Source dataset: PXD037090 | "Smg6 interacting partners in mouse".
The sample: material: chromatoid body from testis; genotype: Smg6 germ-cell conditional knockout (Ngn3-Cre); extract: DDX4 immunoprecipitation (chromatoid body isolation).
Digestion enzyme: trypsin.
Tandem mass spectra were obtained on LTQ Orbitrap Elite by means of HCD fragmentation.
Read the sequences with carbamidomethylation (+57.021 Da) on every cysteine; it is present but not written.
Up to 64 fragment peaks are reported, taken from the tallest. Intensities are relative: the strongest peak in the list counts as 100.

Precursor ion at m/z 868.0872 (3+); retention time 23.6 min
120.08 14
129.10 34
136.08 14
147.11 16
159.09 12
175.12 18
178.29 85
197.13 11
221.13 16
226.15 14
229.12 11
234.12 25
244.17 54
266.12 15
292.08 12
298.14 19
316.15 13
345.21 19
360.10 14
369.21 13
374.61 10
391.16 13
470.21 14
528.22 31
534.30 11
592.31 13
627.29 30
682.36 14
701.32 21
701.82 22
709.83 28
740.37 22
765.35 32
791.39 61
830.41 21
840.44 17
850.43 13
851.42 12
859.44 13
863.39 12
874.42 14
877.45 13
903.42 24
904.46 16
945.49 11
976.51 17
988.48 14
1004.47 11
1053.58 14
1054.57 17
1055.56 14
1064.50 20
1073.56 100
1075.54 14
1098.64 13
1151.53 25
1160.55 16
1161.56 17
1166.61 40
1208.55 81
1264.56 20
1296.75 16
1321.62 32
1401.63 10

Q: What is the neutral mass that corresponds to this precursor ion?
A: 2601.240 Da [(m/z − 1.00728) × 3].

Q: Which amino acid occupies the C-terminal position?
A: Residue: lysine (K).

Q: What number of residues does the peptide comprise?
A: 22 residues.

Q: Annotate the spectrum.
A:
120.08	Imm-F
129.10	y1-18
136.08	Imm-Y
147.11	y1
197.13	int(PV)
226.15	y2-18
234.12	a2
244.17	y2
266.12	int(HQ)
345.21	y3
391.16	b3
528.22	b4
592.31	y11-18^2
627.29	b5
701.32	b11^2
701.82	b11^2 M+1
740.37	b6
765.35	b12^2
859.44	y8-18
877.45	y8
903.42	b7
976.51	y9
988.48	y17^2
1004.47	b8
1055.56	y10-18
1073.56	y10
1264.56	b10
1401.63	b11

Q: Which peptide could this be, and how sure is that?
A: NFEHVLYTMEHQPVVSCSVTPK (confidence 0.99)
Looks chimeric with: LDSVLGSCLPCPYVR, 2+, precursor 868.43. Ions: y1 175.12, b2 229.12, y4 534.30, y6 791.39, y8 1064.50, y9 1151.53, y10 1208.55